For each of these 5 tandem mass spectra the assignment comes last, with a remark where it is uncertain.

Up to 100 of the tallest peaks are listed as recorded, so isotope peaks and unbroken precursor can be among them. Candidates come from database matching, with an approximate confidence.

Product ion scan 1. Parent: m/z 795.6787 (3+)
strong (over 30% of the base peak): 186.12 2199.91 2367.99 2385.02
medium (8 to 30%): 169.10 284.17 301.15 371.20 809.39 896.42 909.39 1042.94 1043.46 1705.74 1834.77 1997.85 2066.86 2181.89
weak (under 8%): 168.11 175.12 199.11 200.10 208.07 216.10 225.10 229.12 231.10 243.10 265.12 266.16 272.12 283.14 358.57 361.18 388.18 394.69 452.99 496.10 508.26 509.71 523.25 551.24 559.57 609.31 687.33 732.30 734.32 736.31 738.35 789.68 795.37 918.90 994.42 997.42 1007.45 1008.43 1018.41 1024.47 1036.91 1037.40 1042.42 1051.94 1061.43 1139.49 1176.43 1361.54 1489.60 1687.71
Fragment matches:
| m/z | ion |
|---|---|
| 284.17 | y2+ |
| 371.20 | y3+ |
| 508.26 | y4+ |
| 609.31 | y5+ |
| 738.35 | y6+ |
| 809.39 | y7+ |
| 896.42 | y8+ |
| 1024.47 | y9+ |
| 1139.49 | y10+ |
| 1834.77 | y16+ |
| 1997.85 | y17+ |
| 1042.94 | y18++ |
| 2199.91 | y19+ |
| 186.12 | b2+ |
| 301.15 | b3+ |
| 388.18 | b4+ |
| 551.24 | b5+ |
| 1018.41 | b9+ |
| 509.71 | b9++ |
| 1361.54 | b12+ |
| 1489.60 | b13+ |
| 266.16 | y2-H2O+ |
| 1007.45 | y9-NH3+ |
| 2066.86 | y18-H2O+ |
| 2181.89 | y19-H2O+ |
| 168.11 | b2-H2O+ |
| 169.10 | b2-NH3+ |
| 283.14 | b3-H2O+ |
| 1042.42 | b19-H2O++ |
| 523.25 | a5+ |
| 789.68 | precursor-H2O+++ |
| 2385.02 | precursor+ |
| 216.10 | internal-SQ |
| 225.10 | internal-HS |
| 229.12 | internal-LD |
Putative peptide: GKDSYETSQLDDQSAETHSHK plus a sodium ion in place of a proton (+21.982 Da), site not determined - probable

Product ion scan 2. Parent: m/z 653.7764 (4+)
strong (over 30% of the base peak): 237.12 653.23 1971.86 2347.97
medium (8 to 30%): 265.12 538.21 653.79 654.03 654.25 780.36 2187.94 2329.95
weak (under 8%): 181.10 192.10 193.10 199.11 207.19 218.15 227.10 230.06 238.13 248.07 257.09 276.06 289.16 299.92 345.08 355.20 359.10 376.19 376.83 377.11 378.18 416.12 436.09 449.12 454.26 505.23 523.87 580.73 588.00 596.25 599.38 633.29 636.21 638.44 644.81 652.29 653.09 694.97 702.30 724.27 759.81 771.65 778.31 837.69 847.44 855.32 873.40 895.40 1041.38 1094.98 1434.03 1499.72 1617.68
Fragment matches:
| m/z | ion |
|---|---|
| 289.16 | y2+ |
| 376.19 | y3+ |
| 505.23 | y4+ |
| 633.29 | y5+ |
| 780.36 | y6+ |
| 895.40 | y7+ |
| 580.73 | y9++ |
| 702.30 | y11++ |
| 759.81 | y12++ |
| 1617.68 | y13+ |
| 873.40 | y14++ |
| 1971.86 | y16+ |
| 2187.94 | y18+ |
| 2347.97 | y19+ |
| 837.69 | y20+++ |
| 265.12 | b2+ |
| 2329.95 | y19-H2O+ |
| 596.25 | b10-H2O++ |
| 237.12 | a2+ |
| 199.11 | internal-EP-CO |
| 227.10 | internal-EP |
| 230.06 | internal-C[Carbamidomethyl]S-H2O |
| 248.07 | internal-C[Carbamidomethyl]S |
| 355.20 | internal-PEK |
| 359.10 | internal-C[Carbamidomethyl]SE-H2O |
| 377.11 | internal-C[Carbamidomethyl]SE |
| 454.26 | internal-PEKV |
| 238.13 | a2+ iso1 |
Putative peptide: TYC[Carbamidomethyl]SEPEKVDKDNEDFQESNR plus a sodium ion in place of a proton (+21.982 Da), site not determined - probable

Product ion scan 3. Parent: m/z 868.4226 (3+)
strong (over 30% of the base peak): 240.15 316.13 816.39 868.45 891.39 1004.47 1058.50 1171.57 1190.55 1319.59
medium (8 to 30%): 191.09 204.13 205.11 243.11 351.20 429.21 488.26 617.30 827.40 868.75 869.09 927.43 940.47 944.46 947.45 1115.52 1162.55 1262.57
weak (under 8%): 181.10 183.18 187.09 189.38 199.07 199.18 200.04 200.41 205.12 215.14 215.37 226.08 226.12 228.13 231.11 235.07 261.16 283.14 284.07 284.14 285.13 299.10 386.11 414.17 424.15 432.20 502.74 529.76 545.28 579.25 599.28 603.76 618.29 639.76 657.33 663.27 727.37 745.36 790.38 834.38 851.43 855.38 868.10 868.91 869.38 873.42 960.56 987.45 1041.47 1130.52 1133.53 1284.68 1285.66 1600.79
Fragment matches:
| m/z | ion |
|---|---|
| 204.13 | y2+ |
| 351.20 | y3+ |
| 488.26 | y4+ |
| 617.30 | y5+ |
| 745.36 | y6+ |
| 816.39 | y7+ |
| 944.46 | y8+ |
| 1058.50 | y9+ |
| 529.76 | y9++ |
| 1171.57 | y10+ |
| 1284.68 | y11+ |
| 235.07 | b2+ |
| 663.27 | b6+ |
| 891.39 | b8+ |
| 1004.47 | b9+ |
| 502.74 | b9++ |
| 1190.55 | b10+ |
| 1319.59 | b11+ |
| 599.28 | y5-H2O+ |
| 927.43 | y8-NH3+ |
| 1041.47 | y9-NH3+ |
| 940.47 | b9-CH4SO+ |
| 987.45 | b9-NH3+ |
| 1162.55 | a10+ |
| 228.13 | internal-LN |
| 243.11 | internal-NQ |
| 285.13 | internal-HF |
| 316.13 | internal-WE |
| 414.17 | internal-EHF |
| 429.21 | internal-IWE |
Putative peptide: SM[Oxidation]GGK[Carbamidomethyl]EDLIWELLNQAQEHFGK - uncertain; alternatively SM[Oxidation]GGKE[Carbamidomethyl]DLIWELLNQAQEHFGK - outside chance

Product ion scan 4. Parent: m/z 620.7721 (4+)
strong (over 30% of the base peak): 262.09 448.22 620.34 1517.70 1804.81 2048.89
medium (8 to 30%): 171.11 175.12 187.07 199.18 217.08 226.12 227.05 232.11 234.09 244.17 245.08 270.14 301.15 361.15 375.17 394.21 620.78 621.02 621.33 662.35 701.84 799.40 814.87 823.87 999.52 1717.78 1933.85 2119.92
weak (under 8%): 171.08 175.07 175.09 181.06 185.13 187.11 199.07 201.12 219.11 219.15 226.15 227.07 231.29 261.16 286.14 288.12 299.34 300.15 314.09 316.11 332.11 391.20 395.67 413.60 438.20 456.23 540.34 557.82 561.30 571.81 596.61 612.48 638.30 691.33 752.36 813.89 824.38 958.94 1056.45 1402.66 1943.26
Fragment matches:
| m/z | ion |
|---|---|
| 1517.70 | y13+ |
| 823.87 | y14++ |
| 1717.78 | y15+ |
| 1804.81 | y16+ |
| 1933.85 | y17+ |
| 2048.89 | y18+ |
| 2119.92 | y19+ |
| 262.09 | b2+ |
| 361.15 | b3+ |
| 301.15 | y3-H2O+ |
| 448.22 | y4-H2O+ |
| 561.30 | y5-H2O+ |
| 662.35 | y6-H2O+ |
| 799.40 | y7-H2O+ |
| 999.52 | y9-H2O+ |
| 701.84 | y12-H2O++ |
| 814.87 | y14-H2O++ |
| 234.09 | a2+ |
| 171.11 | internal-VA |
| 187.07 | internal-AD |
| 199.07 | internal-EN[Ammonia-loss]-CO |
| 201.12 | internal-SL |
| 217.08 | internal-ES |
| 227.07 | internal-EN[Ammonia-loss] |
| 245.08 | internal-DE |
| 286.14 | internal-VAD |
| 288.12 | internal-ESA |
| 316.11 | internal-ADE |
| 332.11 | internal-DES |
| 824.38 | y14++ iso1 |
Putative peptide: TC[Carbamidomethyl]VADESAEN[Ammonia-loss]C[Carbamidomethyl]DKSLHTLFGDK - outside chance

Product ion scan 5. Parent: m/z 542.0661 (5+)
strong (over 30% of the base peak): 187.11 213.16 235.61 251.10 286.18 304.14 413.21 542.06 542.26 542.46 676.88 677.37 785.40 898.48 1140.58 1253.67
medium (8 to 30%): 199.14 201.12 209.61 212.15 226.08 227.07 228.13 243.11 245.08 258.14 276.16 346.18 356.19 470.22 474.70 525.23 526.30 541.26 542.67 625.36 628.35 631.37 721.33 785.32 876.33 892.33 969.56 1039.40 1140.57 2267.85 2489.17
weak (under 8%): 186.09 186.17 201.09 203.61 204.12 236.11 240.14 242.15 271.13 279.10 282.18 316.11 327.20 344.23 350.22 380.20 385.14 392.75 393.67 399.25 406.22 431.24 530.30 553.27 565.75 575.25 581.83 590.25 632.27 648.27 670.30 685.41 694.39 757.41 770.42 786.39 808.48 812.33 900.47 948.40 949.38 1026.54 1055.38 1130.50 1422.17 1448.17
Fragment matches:
| m/z | ion |
|---|---|
| 276.16 | y2+ |
| 413.21 | y3+ |
| 526.30 | y4+ |
| 625.36 | y5+ |
| 785.40 | y6+ |
| 898.48 | y7+ |
| 1026.54 | y8+ |
| 1140.58 | y9+ |
| 1253.67 | y10+ |
| 676.88 | y11++ |
| 304.14 | b2+ |
| 648.27 | b5+ |
| 892.33 | b7+ |
| 1055.38 | b8+ |
| 258.14 | y2-H2O+ |
| 240.14 | b2-CH4SO+ |
| 286.18 | internal-SVV |
| 316.11 | internal-AED |
| 327.20 | internal-VLN |
| 350.22 | internal-VLH |
| 356.19 | internal-LNQ |
| 380.20 | internal-LHE |
Putative peptide: RM[Oxidation]P[Oxidation]C[Carbamidomethyl]AEDYLSVVLNQLC[Carbamidomethyl]VLHEK - uncertain

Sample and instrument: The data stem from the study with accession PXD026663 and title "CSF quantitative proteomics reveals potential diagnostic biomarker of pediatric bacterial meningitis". Source organism: Homo sapiens. The proteins were cleaved with trypsin. Mass spectrometer used: Q Exactive. Peaks come from MaxQuant's processed lists, in which most multiply charged fragments are given as 1+.